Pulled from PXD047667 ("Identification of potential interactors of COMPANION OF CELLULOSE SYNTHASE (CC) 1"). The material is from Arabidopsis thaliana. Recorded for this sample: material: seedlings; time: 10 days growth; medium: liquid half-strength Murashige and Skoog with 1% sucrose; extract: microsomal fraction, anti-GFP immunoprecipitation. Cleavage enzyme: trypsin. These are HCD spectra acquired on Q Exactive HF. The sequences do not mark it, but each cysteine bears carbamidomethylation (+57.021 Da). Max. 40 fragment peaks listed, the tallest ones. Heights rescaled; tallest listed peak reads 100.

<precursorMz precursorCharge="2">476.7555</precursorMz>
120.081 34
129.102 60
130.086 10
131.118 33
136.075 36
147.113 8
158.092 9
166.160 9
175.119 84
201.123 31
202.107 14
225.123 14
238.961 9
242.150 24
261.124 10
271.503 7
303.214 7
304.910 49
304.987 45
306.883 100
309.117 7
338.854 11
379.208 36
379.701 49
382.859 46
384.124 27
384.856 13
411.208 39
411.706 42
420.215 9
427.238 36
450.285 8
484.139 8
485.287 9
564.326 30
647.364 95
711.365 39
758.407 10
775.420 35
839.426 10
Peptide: IQM[+15.9949]NFKR
Match probability: 99%
Calculated monoisotopic mass: 951.4960 Da
Matched intensity: 38%
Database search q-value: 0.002
Peak assignments: 120.08: imm. F, 158.09: y1-NH3, 175.12: y1, 225.12: b2-NH3, 242.15: b2, 303.21: y2, 411.71: y6-NH3(2+), 420.22: y6(2+), 450.29: y3, 564.33: y4, 647.36: y5-CH4SO, 711.37: y5, 775.42: y6-CH4SO, 839.43: y6